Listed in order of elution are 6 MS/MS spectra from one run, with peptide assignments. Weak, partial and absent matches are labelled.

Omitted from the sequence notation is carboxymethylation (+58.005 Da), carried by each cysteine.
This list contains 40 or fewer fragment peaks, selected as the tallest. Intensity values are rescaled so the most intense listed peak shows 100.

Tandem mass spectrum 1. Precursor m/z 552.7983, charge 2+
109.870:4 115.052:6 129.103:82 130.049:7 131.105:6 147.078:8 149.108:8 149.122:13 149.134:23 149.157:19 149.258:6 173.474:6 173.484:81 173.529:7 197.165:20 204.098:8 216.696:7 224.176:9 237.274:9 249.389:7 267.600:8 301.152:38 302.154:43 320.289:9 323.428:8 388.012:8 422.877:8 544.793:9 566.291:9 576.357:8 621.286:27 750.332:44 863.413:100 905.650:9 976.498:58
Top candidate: KLLESE[Methyl]ESR
Posterior probability: 45%
Runners-up: KLLESEE[Methyl]SR (45%)
Too few site-determining ions to place the modification firmly.
Observed mass: 1103.582 Da
Peak identities under the best match: y5 = 621.29, y6 = 750.33, y7 = 863.41, y8 = 976.50, b2-H2O = 224.18

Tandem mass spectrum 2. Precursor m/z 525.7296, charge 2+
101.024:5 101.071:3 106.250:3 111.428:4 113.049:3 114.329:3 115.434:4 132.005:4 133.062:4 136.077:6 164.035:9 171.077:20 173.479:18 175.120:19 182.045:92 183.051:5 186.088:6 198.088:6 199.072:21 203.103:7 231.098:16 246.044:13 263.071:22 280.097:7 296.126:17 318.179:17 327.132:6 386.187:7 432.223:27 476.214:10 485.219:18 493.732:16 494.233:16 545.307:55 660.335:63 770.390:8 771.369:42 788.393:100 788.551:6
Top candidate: DM[Oxidation]QDLNE[Methyl]R
Posterior probability: 90%
Runners-up: -
Elemental formula: C40H67N13O18S; Explained intensity: 60%; Backbone bonds with an ion: 6 of 7; Observed mass: 1049.445 Da
Peak identities: y1 = 175.12, y2 = 318.18, y3 = 432.22, y4 = 545.31, y5 = 660.34, y6 = 788.39, b2 = 263.07, y6-H2O = 770.39, y6-NH3 = 771.37, y6-NH3^2 = 386.19, b2-CH4SO = 199.07, b3-CH4SO = 327.13, precursor-CH4SO^2 = 493.73, Q immonium = 101.07, precursor-CH4SO^2+i = 494.23

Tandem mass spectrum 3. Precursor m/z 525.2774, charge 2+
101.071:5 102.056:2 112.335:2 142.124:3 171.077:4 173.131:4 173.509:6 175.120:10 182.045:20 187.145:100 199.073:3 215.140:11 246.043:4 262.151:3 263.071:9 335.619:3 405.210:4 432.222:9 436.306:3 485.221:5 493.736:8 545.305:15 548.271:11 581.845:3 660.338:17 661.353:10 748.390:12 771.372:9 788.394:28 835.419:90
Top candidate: TISSLE[Methyl]TER
Posterior probability: 85%
Runners-up: -
Elemental formula: C43H76N12O18; Explained intensity: 61%; Backbone bonds with an ion: 6 of 8; From protein: Uncharacterized protein (MEDL_48358, A0A8S3TQ41); Residues: 230-238; Observed mass: 1048.540 Da
Peak identities: y1 = 175.12, y3 = 405.21, y4 = 548.27, y5 = 661.35, y6 = 748.39, y7 = 835.42, b2 = 215.14, a2 = 187.15, E immonium = 102.06

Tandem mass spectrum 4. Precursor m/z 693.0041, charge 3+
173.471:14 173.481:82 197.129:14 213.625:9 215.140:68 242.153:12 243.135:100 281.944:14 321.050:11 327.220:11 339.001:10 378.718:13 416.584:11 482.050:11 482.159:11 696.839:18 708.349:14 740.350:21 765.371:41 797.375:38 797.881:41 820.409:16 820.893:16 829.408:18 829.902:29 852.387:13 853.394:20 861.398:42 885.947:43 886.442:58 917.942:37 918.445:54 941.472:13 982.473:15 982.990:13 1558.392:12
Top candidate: LEIQNSSIQEDM[Oxidation]N[Deamidated]NLRR
Posterior probability: 40%
Runners-up: LEIQNSSIQEDM[Oxidation]NN[Deamidated]LRR (35%); LEIQNSSIQ[Deamidated]EDM[Oxidation]NNLRR (10%)
Too few site-determining ions to place the modification firmly.
Observed mass: 2075.990 Da
Peak identities under the best match: y6 = 820.41, y11^2 = 696.84, y12^2 = 740.35, y13^2 = 797.38, y14^2 = 861.40, y15^2 = 917.94, y16^2 = 982.47, b2 = 243.14, y12-CH4SO^2 = 708.35, y13-CH4SO^2 = 765.37, y14-H2O^2 = 852.39, y15-CH4SO^2 = 885.95, a2 = 215.14, y13^2+i = 797.88, y15-CH4SO^2+i = 886.44, y15^2+i = 918.45

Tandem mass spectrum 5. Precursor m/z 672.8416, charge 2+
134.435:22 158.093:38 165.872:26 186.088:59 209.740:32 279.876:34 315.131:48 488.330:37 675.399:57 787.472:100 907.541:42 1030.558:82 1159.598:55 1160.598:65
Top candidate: NAENELGE[Methyl]VTVR
Posterior probability: 30%
Runners-up: -
Observed mass: 1343.669 Da
Peak identities: y7 = 787.47, y9 = 1030.56, y10 = 1159.60, b2 = 186.09, b3 = 315.13, a2 = 158.09, y10+i = 1160.60

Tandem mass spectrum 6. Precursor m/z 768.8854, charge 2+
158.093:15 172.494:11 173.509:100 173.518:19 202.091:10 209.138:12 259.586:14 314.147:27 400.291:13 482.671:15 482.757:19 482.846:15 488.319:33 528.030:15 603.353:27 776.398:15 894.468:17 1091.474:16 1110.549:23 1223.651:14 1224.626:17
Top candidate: NAQLESQYN[Deamidated]SLLR
Posterior probability: 80%
Runners-up: -
Observed mass: 1535.756 Da
Peak identities: y4 = 488.32, y5 = 603.35, y7 = 894.47, y9 = 1110.55, y10 = 1223.65, b3 = 314.15, a2 = 158.09

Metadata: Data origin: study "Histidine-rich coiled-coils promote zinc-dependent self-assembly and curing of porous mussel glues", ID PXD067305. The sample material stems from Mytilus edulis. Gel bands reduced with DTT, alkylated with iodoacetic acid, trypsin digested; nano-LC on Acclaim PepMap C18, 3 h 2-35% acetonitrile gradient; Orbitrap Fusion, MS1 120,000 resolution, HCD MS2 at top speed. Cleaved with trypsin. Acquisition was done on Orbitrap Fusion.